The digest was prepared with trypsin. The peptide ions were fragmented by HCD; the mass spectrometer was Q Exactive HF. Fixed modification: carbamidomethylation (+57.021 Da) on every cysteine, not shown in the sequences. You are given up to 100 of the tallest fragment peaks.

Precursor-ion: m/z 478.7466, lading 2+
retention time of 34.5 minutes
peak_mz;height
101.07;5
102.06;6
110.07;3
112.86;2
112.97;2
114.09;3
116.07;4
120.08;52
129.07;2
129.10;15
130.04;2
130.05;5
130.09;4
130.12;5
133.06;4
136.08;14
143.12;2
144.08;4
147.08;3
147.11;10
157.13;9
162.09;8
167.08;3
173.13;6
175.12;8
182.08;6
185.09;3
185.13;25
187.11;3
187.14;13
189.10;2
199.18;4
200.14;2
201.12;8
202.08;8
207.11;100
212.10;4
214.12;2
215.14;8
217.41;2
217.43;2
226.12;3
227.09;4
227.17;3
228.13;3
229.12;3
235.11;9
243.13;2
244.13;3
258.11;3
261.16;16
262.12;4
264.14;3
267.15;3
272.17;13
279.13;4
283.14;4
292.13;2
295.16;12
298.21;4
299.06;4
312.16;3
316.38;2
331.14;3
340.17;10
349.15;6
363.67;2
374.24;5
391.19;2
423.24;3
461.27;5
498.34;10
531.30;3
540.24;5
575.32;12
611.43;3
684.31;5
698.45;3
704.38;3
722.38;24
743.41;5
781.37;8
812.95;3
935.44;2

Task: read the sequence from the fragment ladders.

From precursor m/z 478.7466 and charge 2+, the neutral mass comes to 955.479 Da.

y series, reading in from the C-terminus, initial value water plus a proton (19.018):
y1 147.11: +128.09 = K
y2 261.16: +114.05 = N
y3 374.24: +113.08 = L/I
y4 461.27: +87.03 = S
y5 575.32: +114.05 = N
y6 722.38: +147.06 = F
The whole peptide (MH+) lies 234.11 above the last y ion, matching possibly A + Y, or F + S, or H + P (order not shown)

Sequence with mass gaps: [234.11]FNSLNK. Leu and Ile weigh the same, so both are written L.

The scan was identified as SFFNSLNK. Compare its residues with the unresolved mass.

234.11 = SF (calculated 234.100)
The whole peptide comes to 955.476 Da, against 955.479 measured.

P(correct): 0.99
Assigned peaks: 147.11 y1, 261.16 y2, 374.24 y3, 461.27 y4, 575.32 y5, 722.38 y6, 235.11 b2, 129.10 y1-H2O, 130.09 y1-NH3, 244.13 y2-NH3, 704.38 y6-H2O, 207.11 a2, 173.13 internal SL-CO, 200.14 internal LN-CO, 201.12 internal SL, 202.08 internal NS, 228.13 internal LN, 262.12 internal FN, 331.14 internal FNS-H2O, 349.15 internal FNS, 120.08 imm. F